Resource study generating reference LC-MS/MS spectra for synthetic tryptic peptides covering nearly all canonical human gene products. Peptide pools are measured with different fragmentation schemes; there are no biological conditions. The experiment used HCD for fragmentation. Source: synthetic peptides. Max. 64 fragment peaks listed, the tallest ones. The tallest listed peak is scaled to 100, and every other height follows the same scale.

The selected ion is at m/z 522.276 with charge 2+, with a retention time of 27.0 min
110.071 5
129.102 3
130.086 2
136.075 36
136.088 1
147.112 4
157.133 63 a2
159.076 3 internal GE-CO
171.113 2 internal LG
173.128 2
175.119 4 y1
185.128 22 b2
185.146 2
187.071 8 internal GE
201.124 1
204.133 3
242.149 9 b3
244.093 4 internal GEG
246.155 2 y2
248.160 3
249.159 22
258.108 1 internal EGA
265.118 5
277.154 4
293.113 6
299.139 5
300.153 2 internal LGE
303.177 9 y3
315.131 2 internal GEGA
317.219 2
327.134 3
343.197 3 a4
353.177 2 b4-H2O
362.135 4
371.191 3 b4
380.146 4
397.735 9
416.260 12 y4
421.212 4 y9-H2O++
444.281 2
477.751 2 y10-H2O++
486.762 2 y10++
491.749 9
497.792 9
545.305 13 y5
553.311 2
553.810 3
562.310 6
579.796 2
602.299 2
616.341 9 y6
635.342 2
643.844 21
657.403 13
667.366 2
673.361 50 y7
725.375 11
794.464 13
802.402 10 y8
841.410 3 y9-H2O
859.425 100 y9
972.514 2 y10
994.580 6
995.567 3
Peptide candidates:
* ALGEGAELGAR 99%
Modifications: none
Intensity explained: 60%
Observed mass: 1042.537 Da